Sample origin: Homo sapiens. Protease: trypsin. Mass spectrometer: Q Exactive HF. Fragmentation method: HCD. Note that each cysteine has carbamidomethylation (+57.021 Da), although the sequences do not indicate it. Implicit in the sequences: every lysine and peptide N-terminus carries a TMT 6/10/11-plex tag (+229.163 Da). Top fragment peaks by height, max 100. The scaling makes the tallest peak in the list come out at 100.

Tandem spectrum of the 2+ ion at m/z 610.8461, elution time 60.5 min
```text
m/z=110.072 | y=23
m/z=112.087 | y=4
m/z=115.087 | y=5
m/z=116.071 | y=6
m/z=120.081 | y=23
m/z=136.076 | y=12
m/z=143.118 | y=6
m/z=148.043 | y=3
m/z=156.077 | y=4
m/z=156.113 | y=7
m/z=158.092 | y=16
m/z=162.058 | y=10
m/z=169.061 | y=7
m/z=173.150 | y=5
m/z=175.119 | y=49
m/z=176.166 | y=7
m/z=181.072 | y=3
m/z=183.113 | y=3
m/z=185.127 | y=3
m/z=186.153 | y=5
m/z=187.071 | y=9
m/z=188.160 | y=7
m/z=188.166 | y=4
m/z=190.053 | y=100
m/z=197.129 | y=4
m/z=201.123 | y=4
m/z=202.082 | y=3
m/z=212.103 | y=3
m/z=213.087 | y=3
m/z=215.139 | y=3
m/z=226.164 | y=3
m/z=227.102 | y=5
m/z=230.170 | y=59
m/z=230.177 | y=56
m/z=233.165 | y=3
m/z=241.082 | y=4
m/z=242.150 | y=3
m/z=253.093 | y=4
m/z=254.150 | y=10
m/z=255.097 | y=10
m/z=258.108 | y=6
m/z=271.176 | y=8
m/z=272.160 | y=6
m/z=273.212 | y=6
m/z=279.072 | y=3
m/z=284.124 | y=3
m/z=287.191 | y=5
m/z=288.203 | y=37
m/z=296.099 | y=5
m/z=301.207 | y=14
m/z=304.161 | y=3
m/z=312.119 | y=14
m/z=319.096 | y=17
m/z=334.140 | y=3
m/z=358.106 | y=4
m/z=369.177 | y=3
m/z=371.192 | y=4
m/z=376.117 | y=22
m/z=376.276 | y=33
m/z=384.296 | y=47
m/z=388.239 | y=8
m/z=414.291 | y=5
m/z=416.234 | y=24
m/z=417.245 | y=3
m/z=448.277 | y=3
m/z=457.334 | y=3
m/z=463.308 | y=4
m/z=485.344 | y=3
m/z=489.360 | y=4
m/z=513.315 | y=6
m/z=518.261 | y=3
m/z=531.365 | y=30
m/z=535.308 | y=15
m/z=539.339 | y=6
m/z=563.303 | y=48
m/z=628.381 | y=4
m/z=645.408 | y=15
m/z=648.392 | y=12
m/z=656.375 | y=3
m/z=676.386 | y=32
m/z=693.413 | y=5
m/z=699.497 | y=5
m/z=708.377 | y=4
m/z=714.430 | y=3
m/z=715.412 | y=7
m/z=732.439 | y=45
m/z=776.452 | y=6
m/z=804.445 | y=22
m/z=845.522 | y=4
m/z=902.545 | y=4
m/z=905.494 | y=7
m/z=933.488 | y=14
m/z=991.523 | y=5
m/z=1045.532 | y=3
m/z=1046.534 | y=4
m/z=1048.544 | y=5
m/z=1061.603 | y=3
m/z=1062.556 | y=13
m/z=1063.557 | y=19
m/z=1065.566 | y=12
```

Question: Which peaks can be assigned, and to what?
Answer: 175.12 (y1 +R), 288.20 (y2 +I), 417.25 (y3 +E), 287.19 (b1 +G), 416.23 (b2 +E), 563.30 (b3 +F), 676.39 (b4 +I), 804.45 (b5 +Q), 933.49 (b6 +E), 158.09 (y1-NH3), 271.18 (y2-NH3), 388.24 (a2), 535.31 (a3), 648.39 (a4), 776.45 (a5), 905.49 (a6), 371.19 (int. IQE), 518.26 (int. EFIQ), 112.09 (imm R-NH3), 120.08 (imm F), 230.17 (tag ion)

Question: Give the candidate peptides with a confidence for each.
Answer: GEFIQEIR (0.99)

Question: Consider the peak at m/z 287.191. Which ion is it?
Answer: The peak at m/z 287.191 comes from b1, that is, the first residue (G), charge 1+.

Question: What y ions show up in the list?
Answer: y1, y2 and y3.

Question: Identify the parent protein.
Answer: 2'-5'-oligoadenylate synthase 1 (OAS1, P00973), residues 96 to 103.

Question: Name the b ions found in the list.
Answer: b1, b2, b3, b4, b5 and b6.